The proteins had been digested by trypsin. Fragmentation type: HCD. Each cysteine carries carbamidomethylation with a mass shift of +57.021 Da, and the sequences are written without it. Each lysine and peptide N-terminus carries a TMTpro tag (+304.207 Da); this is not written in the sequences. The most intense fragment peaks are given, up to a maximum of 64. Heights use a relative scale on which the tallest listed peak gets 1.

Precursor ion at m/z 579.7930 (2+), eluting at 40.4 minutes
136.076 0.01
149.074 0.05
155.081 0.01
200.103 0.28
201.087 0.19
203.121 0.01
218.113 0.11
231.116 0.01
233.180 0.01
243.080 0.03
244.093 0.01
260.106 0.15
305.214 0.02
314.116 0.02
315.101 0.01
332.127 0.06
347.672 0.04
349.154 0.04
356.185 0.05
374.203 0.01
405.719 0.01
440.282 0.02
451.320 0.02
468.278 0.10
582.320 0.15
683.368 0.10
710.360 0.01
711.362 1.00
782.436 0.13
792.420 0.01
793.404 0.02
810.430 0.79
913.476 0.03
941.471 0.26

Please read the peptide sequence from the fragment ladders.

With m/z 579.7930 and charge 2+, the precursor has a neutral mass of 1157.571 Da.

Stepping through the b ions from the N-terminus, beginning from a proton (1.007):
b1 468.278: +467.271 = Y with the terminal +304.21
b2 582.320: +114.042 = N
b3 711.362: +129.042 = E
b4 810.430: +99.068 = V
b5 941.471: +131.041 = M
Interval from the last b ion to the full peptide (MH+ less H2O): 199.10 = a gap that fits A + Q (order open)

Sequence with mass gaps: YNEVM[199.10].

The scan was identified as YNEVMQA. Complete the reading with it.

The gap of 199.10 is QA, calculated 199.096.
The peptide's calculated mass is 1157.571 Da.

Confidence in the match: near certain, 98%
Explained peaks: 711.362 b3, 810.430 b4, 200.103 y2-H2O, 941.471 b5, 201.087 y2-NH3, 582.320 b2, 260.106 int. MQ, 782.436 a4, 218.113 y2, 683.368 a3, 468.278 b1, 332.127 y3-NH3, 349.154 y3, 913.476 a5, 793.404 b4-NH3, 305.214 tag ion, 440.282 a1, 792.420 b4-H2O, 203.121 int. VM-CO, 244.093 int. NE, 136.076 Y immonium, 231.116 int. VM